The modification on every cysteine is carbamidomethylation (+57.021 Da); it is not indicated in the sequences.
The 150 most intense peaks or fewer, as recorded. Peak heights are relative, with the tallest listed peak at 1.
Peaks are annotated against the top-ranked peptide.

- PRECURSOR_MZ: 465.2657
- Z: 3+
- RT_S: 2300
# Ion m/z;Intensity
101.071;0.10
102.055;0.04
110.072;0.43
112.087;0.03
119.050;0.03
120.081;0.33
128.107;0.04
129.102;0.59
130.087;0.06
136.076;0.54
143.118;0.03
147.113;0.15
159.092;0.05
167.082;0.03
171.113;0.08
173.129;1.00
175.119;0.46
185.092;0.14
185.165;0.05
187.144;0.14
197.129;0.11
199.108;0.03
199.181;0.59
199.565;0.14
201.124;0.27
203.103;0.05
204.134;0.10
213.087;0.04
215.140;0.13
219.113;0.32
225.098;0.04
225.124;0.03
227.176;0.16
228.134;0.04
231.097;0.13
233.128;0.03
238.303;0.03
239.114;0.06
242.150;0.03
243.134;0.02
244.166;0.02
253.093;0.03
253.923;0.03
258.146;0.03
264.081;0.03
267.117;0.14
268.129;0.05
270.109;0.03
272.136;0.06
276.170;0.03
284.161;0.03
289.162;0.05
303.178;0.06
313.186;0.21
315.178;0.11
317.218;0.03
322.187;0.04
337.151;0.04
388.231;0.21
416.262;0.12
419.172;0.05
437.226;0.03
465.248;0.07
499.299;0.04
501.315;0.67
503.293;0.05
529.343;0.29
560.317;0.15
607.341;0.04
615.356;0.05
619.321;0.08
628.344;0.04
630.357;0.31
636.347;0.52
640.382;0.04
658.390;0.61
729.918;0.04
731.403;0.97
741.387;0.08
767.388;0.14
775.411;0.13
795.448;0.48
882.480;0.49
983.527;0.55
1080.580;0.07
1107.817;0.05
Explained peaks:
- y1 +R, 175.12
- y2 +Q, 303.18
- y3 +L, 416.26
- y4 +L, 529.34
- y5 +E, 658.39
- y6 +H, 795.45
- y7 +S, 882.48
- y8 +T, 983.53
- y9 +P, 1080.58
- b2 +IL, 227.18
- y5-H2O, 640.38
- a2, 199.18
- imm Q, 101.07
- imm E, 102.06
- imm H, 110.07
- imm R-NH3, 112.09
First choice: ILSPTSHELLQR
Match probability: 99%
Not ruled out: -
PTMs: none | Monoisotopic mass: 1392.7725 Da | Error: +2.0 ppm | Intensity explained: 32% | Bonds covered: 10 of 11 | Observed mass: 1392.775 Da
Probable second peptide in the scan: SLTELVNR (2+), giving b2 201.12, y2 289.16, y3 388.23, y4 501.32, y5 630.36, y6 731.40

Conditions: Organism(s): Schistosoma mansoni. Conditions of this sample: material: esophageal fragment; time: adult, 45 days after mouse infection. The protease used was trypsin.